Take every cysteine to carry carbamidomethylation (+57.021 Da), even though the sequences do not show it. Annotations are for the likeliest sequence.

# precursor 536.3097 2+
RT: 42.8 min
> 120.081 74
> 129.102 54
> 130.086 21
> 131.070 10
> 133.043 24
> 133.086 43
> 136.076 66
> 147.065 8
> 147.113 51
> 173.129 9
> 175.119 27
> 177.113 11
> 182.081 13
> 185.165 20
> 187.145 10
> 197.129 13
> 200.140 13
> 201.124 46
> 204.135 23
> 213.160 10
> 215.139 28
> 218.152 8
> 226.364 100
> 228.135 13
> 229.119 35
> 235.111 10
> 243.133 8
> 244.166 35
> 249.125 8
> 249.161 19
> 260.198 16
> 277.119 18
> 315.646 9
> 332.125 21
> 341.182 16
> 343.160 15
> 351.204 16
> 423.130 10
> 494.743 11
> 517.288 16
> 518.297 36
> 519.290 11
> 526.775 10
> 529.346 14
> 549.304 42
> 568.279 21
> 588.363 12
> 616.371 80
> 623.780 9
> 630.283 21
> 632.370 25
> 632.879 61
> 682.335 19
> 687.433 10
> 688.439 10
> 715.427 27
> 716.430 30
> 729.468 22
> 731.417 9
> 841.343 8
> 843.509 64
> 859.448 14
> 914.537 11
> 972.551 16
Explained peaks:
y1+ +R	175.119
y4+ +IQL	529.346
y5+ +S	616.371
y6+ +L	729.468
y7+ +N	843.509
y8+ +E	972.551
b2+ +VE	229.119
b3+ +N	343.160
a2+	201.124
ID: VENLSIQLR, 0.99
Formula: C46H82N14O15
Mass error: -3.3 ppm
Explained intensity: 21%
Bonds covered: 6 of 8
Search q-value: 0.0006
Protein match: Disks large homolog 5 (DLG5, Q8TDM6)
Organism: Homo sapiens
Precursor neutral mass: 1070.605 Da
Order not shown by the fragments: I6-L8

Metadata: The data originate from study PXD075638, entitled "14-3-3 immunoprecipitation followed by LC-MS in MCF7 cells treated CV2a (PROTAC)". Material from Homo sapiens was analysed. Sample conditions: strain: MCF7; material: cells; extract: pan-14-3-3 immunoprecipitation. Digestion was done with trypsin. Recorded with HCD fragmentation (instrument: Orbitrap Exploris 480).